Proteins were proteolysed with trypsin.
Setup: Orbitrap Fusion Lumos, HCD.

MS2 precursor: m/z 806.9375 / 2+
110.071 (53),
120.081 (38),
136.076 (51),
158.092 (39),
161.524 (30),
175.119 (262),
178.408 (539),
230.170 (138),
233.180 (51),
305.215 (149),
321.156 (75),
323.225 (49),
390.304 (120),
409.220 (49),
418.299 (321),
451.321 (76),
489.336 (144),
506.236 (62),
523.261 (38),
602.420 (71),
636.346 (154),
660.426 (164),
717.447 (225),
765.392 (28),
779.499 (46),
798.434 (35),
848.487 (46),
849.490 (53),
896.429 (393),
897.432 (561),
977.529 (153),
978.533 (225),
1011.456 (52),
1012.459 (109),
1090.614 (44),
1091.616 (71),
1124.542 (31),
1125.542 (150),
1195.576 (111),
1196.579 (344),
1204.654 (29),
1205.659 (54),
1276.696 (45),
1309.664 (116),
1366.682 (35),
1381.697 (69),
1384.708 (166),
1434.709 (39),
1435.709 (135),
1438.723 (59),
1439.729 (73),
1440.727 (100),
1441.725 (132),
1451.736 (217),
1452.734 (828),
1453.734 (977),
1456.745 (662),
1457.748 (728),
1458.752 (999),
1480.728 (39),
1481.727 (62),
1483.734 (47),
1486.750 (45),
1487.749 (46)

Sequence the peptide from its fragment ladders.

With m/z 806.9375 and charge 2+, the precursor has a neutral mass of 1611.860 Da.

y fragments, read from the C-terminus, starting with one water and one proton (19.018):
y1 175.119: +156.101 = R
y3 409.220: +234.101 = possibly A + Y, or F + S, or H + P
y4 523.261: +114.041 = N
y5 636.346: +113.085 = L/I
y6 765.392: +129.046 = E
y7 896.429: +131.037 = M
y8 1011.456: +115.027 = D
y9 1124.542: +113.086 = L/I
y10 1195.576: +71.034 = A
From: last y ion; to: whole peptide (MH+); difference: 417.29 = L/I with the terminal +304.21

b ladder from the N-terminus, baseline proton = 1.007:
b1 418.299: +417.292 = L/I with the terminal +304.21
b2 489.336: +71.037 = A
b3 602.420: +113.084 = L/I
b4 717.447: +115.027 = D
b5 848.487: +131.040 = M
b6 977.529: +129.042 = E
b7 1090.614: +113.085 = L/I
b8 1204.654: +114.040 = N
Taking water and the last b ion from MH+ leaves 390.20 = residues left unassigned

These singly charged ions give only part of the sequence: (+304.21)-LALDMELN<234.101>R. L is written for L/I.

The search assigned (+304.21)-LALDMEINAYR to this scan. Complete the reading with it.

AY weighs 234.100, for the gap of 234.101.
Total: 1611.862 Da calculated, 1611.860 Da from the precursor.

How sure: high
Peak assignments: 175.119 -> y1; 409.220 -> y3; 523.261 -> y4; 636.346 -> y5; 765.392 -> y6; 896.429 -> y7; 1011.456 -> y8; 506.236 -> y8++; 1124.542 -> y9; 1195.576 -> y10; 418.299 -> b1; 489.336 -> b2; 602.420 -> b3; 717.447 -> b4; 848.487 -> b5; 977.529 -> b6; 1090.614 -> b7; 1204.654 -> b8; 158.092 -> y1-NH3; 321.156 -> y2-NH3; 390.304 -> a1; 136.076 -> immonium Y; 305.215 -> whole tag